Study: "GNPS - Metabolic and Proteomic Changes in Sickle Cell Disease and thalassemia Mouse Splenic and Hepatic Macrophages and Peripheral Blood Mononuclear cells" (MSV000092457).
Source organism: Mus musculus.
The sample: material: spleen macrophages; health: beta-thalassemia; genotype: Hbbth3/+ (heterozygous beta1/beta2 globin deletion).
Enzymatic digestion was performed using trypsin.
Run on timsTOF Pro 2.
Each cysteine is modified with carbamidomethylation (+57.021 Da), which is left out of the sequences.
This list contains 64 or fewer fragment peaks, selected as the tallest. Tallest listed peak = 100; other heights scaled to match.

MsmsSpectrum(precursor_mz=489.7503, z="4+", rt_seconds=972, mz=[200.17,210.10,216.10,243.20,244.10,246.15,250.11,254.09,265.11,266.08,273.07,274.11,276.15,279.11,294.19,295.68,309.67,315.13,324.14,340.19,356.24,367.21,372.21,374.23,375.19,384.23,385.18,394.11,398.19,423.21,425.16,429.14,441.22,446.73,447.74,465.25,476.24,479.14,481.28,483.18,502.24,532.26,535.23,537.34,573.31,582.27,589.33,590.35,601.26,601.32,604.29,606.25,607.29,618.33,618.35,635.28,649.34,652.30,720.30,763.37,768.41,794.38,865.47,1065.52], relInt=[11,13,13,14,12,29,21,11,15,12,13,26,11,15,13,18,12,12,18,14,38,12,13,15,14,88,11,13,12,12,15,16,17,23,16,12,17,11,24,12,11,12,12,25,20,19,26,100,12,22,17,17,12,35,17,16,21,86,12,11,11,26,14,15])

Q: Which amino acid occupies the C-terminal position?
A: That is arginine (R).

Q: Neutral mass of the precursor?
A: Neutral mass = 4 × (m/z − 1.00728) = 1954.972 Da.

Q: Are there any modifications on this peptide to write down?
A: No reportable modification.

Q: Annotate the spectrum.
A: 246.15 [y2] | 375.19 [y3] | 652.30 [y5] | 1065.52 [y9] | 384.23 [b3] | 481.28 [b4] | 618.35 [b5] | 309.67 [b5++] | 532.26 [b9++] | 635.28 [y5-NH3] | 367.21 [b3-NH3] | 601.32 [b5-NH3] | 356.24 [a3] | 590.35 [a5] | 315.13 [int. NEA]

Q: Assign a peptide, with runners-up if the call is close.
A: RLNPHWSGDKLYNEAR, very high, 99%

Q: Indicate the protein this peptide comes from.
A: Eosinophil peroxidase (Epx, P49290), residues 405 to 420.

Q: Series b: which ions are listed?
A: b3, b4, b5 and b9.

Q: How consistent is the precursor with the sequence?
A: Since the calculated m/z is 489.7513, the error works out to -2.1 ppm.